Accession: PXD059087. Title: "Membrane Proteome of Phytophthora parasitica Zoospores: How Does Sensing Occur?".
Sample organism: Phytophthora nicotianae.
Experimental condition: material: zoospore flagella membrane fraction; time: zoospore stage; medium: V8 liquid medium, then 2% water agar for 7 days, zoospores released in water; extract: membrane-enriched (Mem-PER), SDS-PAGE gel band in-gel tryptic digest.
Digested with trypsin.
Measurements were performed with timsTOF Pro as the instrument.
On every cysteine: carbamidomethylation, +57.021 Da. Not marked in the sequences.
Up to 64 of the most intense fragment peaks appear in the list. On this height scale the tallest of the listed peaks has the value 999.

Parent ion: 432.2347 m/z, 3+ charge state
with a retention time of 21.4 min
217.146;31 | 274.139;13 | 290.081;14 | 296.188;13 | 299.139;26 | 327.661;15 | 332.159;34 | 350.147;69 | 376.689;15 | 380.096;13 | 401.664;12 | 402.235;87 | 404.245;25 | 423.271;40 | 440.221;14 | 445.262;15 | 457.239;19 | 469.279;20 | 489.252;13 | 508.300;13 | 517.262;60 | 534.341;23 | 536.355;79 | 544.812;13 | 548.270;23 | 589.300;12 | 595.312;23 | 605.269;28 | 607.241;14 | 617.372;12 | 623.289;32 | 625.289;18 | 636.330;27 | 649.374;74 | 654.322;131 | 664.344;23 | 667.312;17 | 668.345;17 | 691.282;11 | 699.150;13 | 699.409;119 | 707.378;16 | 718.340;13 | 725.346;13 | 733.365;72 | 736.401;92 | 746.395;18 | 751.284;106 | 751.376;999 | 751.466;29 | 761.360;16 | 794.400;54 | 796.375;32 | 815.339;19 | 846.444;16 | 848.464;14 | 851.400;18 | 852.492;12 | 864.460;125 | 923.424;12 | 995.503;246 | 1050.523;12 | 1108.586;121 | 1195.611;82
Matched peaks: 402.235 -> y4; 517.262 -> y5 +D; 654.322 -> y6 +H; 327.661 -> y6(2+); 751.376 -> y7 +P; 864.460 -> y8 +L; 995.503 -> y9 +M; 1108.586 -> y10 +I; 1195.611 -> y11 +S; 733.365 -> y7-18; 846.444 -> y8-18; 489.252 -> y9-18(2+); 589.300 -> y11-18(2+); 350.147 -> internal-PHD; 605.269 -> internal-PHDPTG
Sequence: VSIMLPHDPTGK
Estimated confidence: 0.99
Mods: none
Formula: C57H95N15O17S
Calculated mass: 1293.6751 Da
Precursor error: +5.5 ppm
Backbone bonds with an ion: 8 of 11
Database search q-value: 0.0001
Measured neutral mass: 1293.682 Da
Order not fixed by the main ion series: P9-K12